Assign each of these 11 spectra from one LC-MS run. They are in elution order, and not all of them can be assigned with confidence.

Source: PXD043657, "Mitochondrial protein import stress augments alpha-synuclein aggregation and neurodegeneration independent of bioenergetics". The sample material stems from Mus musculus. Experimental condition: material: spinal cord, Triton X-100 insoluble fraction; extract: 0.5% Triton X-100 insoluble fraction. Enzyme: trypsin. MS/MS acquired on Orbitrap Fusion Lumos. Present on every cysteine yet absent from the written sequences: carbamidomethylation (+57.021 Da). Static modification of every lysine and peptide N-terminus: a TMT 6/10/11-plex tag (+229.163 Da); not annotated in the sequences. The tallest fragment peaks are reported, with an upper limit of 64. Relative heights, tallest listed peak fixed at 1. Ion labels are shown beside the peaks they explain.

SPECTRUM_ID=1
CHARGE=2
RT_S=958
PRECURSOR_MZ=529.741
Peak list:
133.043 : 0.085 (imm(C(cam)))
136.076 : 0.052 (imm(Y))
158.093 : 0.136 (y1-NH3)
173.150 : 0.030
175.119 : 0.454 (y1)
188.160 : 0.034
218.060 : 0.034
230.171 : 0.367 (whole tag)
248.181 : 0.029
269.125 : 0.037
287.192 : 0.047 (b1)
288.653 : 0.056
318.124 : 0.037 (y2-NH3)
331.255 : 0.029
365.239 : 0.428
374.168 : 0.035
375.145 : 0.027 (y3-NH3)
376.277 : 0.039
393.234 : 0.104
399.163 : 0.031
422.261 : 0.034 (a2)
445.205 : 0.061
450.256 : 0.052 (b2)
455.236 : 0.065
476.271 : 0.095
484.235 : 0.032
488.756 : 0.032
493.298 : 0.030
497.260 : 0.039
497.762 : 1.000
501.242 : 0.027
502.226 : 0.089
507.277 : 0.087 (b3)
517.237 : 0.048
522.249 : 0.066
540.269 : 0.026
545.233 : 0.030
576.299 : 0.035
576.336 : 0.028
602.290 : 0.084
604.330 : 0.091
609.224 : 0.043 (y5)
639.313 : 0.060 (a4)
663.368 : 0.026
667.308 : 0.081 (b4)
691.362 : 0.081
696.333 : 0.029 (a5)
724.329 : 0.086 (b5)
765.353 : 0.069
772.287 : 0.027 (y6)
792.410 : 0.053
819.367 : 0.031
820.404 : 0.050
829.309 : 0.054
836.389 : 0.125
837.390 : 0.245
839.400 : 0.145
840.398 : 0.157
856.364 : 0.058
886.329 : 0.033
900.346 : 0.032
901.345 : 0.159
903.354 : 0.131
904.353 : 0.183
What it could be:
1) GYGCGCR (0.99)

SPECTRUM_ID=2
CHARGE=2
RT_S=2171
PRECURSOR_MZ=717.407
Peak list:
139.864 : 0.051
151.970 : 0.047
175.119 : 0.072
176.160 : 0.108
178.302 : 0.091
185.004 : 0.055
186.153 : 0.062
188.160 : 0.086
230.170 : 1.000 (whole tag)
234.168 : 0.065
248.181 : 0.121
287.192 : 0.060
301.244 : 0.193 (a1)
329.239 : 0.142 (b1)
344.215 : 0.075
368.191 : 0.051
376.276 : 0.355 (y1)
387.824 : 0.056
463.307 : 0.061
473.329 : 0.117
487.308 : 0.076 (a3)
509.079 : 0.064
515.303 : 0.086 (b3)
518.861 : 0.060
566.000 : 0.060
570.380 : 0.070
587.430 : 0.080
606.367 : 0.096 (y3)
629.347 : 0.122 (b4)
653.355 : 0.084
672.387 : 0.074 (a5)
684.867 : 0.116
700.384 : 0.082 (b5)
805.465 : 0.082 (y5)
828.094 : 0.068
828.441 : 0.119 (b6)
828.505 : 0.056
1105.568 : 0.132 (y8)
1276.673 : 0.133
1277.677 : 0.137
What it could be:
1) VGENAQTEK (0.99)

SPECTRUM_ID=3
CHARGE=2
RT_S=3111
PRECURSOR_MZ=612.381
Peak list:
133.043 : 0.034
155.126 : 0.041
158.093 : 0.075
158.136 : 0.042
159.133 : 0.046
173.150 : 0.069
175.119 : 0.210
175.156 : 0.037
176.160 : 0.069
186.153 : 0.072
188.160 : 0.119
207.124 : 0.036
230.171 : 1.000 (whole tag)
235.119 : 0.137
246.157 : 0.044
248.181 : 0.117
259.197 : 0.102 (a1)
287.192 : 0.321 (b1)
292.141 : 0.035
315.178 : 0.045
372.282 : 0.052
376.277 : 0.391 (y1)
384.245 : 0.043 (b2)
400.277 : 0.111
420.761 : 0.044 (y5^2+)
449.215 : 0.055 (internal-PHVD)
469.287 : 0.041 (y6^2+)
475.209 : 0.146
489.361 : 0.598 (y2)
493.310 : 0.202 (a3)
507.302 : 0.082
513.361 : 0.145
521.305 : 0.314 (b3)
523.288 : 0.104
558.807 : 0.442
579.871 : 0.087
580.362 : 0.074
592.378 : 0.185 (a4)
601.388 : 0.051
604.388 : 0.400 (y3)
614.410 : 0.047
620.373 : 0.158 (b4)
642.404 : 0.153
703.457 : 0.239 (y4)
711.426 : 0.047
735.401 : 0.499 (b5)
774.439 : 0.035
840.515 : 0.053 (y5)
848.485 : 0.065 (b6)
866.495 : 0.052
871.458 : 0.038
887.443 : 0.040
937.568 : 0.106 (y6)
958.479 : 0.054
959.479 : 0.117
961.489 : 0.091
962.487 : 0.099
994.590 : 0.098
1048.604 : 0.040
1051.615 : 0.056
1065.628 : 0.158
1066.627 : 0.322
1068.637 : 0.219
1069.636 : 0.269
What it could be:
1) GPHVDLK (0.99)

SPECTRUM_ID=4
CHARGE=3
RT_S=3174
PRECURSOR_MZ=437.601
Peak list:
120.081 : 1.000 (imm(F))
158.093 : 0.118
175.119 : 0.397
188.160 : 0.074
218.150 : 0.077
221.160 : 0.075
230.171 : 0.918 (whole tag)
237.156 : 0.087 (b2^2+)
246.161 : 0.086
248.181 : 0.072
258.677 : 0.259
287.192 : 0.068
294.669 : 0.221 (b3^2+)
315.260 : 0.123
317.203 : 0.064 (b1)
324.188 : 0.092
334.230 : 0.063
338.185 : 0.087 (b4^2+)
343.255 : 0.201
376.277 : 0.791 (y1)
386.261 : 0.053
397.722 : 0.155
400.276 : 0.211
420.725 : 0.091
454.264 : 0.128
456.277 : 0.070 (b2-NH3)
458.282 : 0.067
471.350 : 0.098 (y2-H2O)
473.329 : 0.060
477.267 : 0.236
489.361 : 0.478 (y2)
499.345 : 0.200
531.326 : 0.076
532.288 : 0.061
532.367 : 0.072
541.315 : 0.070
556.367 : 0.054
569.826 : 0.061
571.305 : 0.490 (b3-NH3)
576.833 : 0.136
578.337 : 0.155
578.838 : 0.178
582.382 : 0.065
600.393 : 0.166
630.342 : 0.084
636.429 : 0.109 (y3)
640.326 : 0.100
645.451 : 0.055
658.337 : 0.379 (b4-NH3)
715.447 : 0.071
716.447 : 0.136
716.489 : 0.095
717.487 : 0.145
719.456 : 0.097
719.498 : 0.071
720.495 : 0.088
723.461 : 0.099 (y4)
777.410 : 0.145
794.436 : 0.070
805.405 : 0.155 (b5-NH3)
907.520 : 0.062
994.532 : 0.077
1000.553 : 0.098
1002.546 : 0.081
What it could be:
1) SRDSFLK (0.99)

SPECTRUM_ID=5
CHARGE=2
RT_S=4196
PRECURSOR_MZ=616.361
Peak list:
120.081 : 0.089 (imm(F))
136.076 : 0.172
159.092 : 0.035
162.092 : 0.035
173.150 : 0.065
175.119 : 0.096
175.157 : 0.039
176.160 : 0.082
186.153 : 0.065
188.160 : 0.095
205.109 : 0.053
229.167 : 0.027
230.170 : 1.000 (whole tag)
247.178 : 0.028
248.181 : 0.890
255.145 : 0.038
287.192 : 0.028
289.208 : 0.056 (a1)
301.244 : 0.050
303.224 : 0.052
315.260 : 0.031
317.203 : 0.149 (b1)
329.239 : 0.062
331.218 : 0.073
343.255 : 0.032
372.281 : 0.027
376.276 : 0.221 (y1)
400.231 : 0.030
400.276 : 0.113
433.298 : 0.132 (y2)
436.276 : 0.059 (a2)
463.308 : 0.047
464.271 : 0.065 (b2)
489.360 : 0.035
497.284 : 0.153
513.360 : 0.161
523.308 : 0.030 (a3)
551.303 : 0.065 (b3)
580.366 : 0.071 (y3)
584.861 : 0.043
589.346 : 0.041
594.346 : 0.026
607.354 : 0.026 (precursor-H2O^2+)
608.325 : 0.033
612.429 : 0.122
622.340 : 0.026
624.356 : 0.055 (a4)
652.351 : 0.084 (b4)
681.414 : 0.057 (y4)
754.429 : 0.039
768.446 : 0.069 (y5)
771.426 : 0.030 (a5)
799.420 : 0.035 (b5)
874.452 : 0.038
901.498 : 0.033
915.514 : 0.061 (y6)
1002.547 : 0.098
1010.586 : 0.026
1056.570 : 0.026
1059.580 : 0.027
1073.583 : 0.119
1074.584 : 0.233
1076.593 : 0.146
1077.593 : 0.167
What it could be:
1) SFSTFGK (0.99)
Probable co-eluting peptide: VALVYGQM[Oxidation]NEPPGAR, 3+, precursor 616.33. Ions: y1 at 175.119; y4 at 400.231; b2 at 400.276; y5 at 497.284; b3 at 513.360; b4 at 612.429

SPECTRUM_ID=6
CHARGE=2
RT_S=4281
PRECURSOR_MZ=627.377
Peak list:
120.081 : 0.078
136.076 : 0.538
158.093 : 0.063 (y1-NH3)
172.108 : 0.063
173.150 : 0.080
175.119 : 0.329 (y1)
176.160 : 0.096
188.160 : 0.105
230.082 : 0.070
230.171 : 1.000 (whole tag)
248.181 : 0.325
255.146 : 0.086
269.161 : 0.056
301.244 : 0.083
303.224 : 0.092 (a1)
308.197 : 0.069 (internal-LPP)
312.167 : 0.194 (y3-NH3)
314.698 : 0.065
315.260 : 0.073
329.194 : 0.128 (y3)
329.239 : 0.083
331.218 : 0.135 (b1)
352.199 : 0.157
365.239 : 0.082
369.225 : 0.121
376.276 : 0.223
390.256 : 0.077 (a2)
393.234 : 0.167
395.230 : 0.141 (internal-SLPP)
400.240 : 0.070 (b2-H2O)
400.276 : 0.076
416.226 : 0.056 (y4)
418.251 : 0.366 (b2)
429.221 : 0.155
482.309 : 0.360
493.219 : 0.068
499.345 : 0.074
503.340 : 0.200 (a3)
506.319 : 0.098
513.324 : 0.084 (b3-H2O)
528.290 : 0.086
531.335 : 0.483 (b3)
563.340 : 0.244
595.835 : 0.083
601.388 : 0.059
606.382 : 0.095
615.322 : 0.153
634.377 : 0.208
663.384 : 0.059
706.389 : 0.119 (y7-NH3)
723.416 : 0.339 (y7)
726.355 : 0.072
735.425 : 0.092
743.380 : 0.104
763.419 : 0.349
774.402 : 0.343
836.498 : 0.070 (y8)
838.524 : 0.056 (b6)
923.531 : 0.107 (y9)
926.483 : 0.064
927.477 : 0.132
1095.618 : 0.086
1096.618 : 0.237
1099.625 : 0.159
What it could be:
1) TSLPPISPGR (0.99)

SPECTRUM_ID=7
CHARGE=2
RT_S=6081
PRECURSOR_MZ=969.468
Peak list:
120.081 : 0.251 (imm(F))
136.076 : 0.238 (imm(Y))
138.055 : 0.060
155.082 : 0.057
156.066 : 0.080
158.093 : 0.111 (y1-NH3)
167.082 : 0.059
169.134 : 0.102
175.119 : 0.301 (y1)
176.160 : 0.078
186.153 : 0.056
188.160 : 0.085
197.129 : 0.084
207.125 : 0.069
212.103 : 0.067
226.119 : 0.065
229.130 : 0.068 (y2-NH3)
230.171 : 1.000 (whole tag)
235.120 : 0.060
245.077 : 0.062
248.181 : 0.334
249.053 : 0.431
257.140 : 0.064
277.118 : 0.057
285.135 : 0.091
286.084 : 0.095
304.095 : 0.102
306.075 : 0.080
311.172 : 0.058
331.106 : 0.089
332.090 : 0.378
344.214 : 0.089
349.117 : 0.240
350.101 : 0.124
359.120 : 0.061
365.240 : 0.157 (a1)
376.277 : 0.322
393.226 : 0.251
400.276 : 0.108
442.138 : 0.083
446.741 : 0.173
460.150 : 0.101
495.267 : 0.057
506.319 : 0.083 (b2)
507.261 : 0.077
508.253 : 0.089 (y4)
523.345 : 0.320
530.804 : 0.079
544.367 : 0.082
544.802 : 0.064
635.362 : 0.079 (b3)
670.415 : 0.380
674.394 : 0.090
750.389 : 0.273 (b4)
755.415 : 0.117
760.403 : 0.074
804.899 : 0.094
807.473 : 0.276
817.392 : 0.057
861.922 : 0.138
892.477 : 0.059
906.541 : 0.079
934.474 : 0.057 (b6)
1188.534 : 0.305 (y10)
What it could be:
1) YIEDPSFGYEDFAR (0.90)

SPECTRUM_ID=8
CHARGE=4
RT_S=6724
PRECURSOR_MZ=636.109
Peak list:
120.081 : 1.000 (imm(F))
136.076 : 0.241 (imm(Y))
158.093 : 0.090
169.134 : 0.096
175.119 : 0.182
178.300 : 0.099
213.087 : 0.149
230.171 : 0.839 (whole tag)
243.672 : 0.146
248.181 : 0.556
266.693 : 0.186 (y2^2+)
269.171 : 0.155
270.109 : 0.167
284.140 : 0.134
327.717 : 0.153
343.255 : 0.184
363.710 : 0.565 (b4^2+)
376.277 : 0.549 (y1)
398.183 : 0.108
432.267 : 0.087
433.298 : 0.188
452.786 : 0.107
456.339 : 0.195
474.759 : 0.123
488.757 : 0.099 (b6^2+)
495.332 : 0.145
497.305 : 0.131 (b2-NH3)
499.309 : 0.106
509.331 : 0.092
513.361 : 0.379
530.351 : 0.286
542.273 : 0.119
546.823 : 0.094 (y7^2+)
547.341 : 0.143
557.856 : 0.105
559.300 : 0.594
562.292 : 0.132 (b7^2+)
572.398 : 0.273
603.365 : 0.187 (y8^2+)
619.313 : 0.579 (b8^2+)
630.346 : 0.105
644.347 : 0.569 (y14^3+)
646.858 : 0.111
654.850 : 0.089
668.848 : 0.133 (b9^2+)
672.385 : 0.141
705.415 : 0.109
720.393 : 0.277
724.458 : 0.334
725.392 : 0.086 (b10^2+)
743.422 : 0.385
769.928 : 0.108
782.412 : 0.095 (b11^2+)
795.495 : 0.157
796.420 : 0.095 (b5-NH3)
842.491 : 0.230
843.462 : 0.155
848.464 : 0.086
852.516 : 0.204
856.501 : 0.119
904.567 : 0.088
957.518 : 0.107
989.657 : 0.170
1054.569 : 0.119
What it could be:
1) RQPDSYFNVLNAFLDRK (0.98)

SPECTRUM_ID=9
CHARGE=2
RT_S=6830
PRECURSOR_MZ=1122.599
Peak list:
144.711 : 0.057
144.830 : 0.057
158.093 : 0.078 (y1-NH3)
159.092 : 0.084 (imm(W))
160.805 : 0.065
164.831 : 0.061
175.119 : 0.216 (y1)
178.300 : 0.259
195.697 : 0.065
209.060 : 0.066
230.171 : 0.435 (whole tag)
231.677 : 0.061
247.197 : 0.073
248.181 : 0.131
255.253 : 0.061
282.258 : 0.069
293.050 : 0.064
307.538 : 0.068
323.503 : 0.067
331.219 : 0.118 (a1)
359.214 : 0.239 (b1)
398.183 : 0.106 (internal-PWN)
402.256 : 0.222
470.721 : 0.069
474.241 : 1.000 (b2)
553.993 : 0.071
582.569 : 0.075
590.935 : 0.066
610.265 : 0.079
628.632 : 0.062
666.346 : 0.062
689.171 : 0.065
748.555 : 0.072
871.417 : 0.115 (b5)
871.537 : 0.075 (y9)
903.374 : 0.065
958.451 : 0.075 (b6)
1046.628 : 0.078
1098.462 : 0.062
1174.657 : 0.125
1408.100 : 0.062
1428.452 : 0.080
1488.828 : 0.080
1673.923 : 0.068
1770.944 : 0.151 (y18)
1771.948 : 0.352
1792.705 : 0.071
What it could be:
1) EDPWNSISSGALTGAVLAAR (0.90)

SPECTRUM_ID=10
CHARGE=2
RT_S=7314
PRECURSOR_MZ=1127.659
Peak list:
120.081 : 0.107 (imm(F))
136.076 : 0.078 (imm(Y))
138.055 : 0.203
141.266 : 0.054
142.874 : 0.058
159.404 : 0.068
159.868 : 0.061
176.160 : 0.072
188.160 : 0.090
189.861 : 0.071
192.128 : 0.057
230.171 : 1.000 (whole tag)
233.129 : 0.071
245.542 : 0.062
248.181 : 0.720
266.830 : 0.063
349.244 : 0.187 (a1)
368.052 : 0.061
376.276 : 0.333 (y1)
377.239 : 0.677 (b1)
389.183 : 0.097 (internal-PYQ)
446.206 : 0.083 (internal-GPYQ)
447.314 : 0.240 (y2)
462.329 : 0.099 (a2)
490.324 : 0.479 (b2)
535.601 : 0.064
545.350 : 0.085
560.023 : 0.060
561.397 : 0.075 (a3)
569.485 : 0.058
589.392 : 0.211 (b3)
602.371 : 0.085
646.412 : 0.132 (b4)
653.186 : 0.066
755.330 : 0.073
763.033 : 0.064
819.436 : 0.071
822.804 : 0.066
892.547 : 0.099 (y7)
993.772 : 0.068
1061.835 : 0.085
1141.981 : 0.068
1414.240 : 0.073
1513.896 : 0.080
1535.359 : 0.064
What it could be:
1) FLVGPYQNTIGAAFVAK (0.90)

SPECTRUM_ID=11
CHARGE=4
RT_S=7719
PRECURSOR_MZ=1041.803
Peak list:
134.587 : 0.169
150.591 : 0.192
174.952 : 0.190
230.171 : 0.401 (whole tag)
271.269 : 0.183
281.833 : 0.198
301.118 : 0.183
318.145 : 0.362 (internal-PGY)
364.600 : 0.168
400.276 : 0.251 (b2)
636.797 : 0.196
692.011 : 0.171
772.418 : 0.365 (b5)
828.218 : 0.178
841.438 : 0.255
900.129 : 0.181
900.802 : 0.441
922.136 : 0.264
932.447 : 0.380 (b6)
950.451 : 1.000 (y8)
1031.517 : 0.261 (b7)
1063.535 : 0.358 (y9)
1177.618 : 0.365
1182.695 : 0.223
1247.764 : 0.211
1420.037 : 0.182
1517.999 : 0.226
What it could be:
1) GLWADCVM[Oxidation]ATGLYHCKPLVDILILPGYVQACR (0.60)